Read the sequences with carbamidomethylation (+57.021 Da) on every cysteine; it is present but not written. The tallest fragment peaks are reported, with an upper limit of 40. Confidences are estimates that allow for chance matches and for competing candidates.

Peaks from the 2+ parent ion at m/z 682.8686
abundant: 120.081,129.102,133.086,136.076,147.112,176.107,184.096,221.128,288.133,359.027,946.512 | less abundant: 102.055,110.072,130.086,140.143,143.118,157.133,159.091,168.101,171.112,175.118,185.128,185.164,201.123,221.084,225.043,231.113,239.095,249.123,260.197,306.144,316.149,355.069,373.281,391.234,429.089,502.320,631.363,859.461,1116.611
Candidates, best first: {"FTGLSK(succ)EELLK": 0.99}
Molecular formula: C62H101N13O21
Calculated monoisotopic mass: 1363.7235 Da
Precursor error: -0.6 ppm
Source protein: Amino acid transporter heavy chain SLC3A2 (Slc3a2, P10852)
Neutral mass: 1363.723 Da
Stretches of unproven order: F1-T2, S5-K6
Explained peaks: [(120.081, "imm(F)"), (221.128, "a2"), (147.112, "y1"), (288.133, "b3-H2O"), (129.102, "y1-H2O"), (946.512, "y7"), (249.123, "b2"), (1116.611, "y9"), (130.086, "y1-NH3"), (231.113, "b2-H2O"), (260.197, "y2"), (143.118, "int GL-CO"), (306.144, "b3"), (373.281, "y3"), (631.363, "y5"), (502.320, "y4"), (201.123, "int LS"), (171.112, "int GL"), (102.055, "imm(E)"), (316.149, "int SK(succ)")]

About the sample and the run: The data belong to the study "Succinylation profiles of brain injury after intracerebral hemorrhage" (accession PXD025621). Sample: Mus musculus. Experimental condition: strain: C57BL/6; material: brain tissue; treatment: sham (saline injection); time: 3 days after surgery; extract: succinyllysine-enriched peptides. Protease used: trypsin. MS/MS on Q Exactive HF, fragmentation by HCD.